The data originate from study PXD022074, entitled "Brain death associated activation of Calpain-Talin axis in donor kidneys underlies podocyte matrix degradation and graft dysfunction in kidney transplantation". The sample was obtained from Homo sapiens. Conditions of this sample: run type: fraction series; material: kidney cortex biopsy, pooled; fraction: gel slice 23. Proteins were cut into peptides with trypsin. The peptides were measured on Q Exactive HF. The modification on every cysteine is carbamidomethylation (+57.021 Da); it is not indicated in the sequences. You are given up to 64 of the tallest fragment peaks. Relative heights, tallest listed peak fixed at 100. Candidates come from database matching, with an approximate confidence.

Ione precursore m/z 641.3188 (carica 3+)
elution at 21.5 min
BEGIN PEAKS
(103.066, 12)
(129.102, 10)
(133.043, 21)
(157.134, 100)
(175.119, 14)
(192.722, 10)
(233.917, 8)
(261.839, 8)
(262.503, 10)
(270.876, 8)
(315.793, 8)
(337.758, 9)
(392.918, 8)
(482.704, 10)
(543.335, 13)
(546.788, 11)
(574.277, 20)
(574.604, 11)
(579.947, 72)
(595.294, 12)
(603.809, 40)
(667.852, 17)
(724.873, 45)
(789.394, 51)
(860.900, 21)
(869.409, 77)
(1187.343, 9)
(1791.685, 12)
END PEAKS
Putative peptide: AICENKNGNPHRENLR, 90%
Theoretical neutral mass: 1920.9337 Da; Error: +0.5 ppm; Share of listed intensity explained: 63%; Backbone bonds with an ion: 7 of 15; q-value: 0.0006; Protein: Angiogenin (ANG, P03950); Location: 79-94; Species: Homo sapiens; Neutral mass: 1920.935 Da
Fragment matches: a2 157.134; y14++ 869.409; y13++ 789.394; y12++ 724.873; y10++ 603.809; imm C(cam) 133.043; y14-NH3++ 860.900; y11++ 667.852; y1 175.119; y10-NH3++ 595.294; y9++ 546.788